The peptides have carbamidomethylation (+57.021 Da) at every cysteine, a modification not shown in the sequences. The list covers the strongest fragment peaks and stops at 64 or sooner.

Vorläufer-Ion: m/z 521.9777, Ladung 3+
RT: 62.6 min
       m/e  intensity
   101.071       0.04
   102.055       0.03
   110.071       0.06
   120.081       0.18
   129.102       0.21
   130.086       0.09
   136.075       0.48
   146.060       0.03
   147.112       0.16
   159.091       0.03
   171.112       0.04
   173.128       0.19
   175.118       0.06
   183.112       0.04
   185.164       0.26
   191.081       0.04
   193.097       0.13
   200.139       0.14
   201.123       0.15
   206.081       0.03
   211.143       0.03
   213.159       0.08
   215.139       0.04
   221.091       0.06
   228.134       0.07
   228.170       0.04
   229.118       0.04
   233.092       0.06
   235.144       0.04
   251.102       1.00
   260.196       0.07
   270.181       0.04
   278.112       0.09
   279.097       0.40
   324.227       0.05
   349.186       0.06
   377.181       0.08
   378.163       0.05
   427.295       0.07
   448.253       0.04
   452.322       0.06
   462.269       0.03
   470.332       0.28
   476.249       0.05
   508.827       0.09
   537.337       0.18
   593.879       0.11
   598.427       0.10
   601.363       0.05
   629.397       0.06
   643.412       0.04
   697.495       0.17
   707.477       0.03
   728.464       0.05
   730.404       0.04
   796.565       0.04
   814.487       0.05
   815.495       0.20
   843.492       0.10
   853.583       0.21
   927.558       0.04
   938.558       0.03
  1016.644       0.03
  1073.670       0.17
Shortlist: {"DYVIGYGVVKPLLK": "confident, 99%"}
Modifications: none
Theoretical neutral mass: 1562.9072 Da
Mass error: +2.6 ppm
Bonds covered: 11 of 13
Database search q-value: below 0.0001
Order not shown by the fragments: D1-Y2, P11-L12
Annotation: 129.102 (y1-18); 130.086 (y1-17); 136.075 (Imm-Y); 147.112 (y1); 171.112 (internal IG); 185.164 (internal VI-28); 193.097 (internal GY-28); 211.143 (internal PL); 213.159 (internal VI); 221.091 (internal GY); 228.170 (internal VK); 251.102 (a2); 260.196 (y2); 270.181 (internal VIG); 278.112 (internal GYG); 279.097 (b2); 324.227 (internal PLL); 377.181 (internal GYGV); 378.163 (b3); 427.295 (y8^2+); 452.322 (y4-18); 470.332 (y4); 508.827 (y9^2+); 537.337 (y10^2+); 593.879 (y11^2+); 598.427 (y5); 643.412 (y12^2+); 697.495 (y6); 796.565 (y7); 853.583 (y8); 1016.644 (y9); 1073.670 (y10)

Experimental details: Sample source (organism): Actinia fragacea. Sample conditions: material: nematocysts; extract: SDT buffer protein extract, trypsin digest. Digestion: trypsin. Data were collected on Q Exactive HF.